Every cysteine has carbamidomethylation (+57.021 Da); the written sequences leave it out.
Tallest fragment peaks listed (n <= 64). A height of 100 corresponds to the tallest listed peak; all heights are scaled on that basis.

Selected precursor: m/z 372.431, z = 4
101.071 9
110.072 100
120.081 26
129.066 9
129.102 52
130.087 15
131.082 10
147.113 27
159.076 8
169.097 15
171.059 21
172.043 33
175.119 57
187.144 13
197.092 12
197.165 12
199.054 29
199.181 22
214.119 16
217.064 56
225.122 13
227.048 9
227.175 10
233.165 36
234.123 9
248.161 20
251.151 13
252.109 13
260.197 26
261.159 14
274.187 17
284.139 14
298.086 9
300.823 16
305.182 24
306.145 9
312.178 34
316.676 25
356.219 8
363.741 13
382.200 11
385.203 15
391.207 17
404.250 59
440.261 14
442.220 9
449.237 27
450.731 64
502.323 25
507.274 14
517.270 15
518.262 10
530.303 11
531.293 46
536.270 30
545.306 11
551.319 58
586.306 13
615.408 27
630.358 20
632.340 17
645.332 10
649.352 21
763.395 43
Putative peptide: unidentified

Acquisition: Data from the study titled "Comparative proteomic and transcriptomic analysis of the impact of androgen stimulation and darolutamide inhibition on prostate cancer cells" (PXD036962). The sample is from Homo sapiens. Sample details: strain: VCaP; material: prostate cancer cell line. Proteins were proteolysed with trypsin. Instrument and fragmentation method: Q Exactive Plus, HCD.